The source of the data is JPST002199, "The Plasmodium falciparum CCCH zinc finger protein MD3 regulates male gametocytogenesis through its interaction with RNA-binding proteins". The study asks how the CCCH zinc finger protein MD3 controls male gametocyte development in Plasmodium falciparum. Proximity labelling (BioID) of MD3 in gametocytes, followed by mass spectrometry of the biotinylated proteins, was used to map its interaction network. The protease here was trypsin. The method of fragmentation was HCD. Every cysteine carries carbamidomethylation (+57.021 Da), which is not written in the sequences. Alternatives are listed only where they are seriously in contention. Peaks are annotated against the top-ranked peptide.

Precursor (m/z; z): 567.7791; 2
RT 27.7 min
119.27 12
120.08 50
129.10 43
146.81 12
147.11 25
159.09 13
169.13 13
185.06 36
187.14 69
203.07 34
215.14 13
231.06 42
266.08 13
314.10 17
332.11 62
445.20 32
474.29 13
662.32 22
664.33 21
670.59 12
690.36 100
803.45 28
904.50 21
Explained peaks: 147.11 [y1 +K]; 474.29 [y4 +DIV]; 690.36 [y6 +TD]; 803.45 [y7 +I]; 904.50 [y8 +T]; 231.06 [b2 +DD]; 332.11 [b3 +T]; 445.20 [b4 +I]; 129.10 [y1-18]; 314.10 [b3-18]; 203.07 [a2]; 187.14 [int(TI-28)]; 215.14 [int(TI)]
Leading candidate: DDTITDDIVK, high, 99%
Molecular formula: C47H79N11O21
Theoretical neutral mass: 1133.5452 Da
Matched intensity: 71%
Backbone bonds with an ion: 5 of 9
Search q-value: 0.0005
Observed mass: 1133.544 Da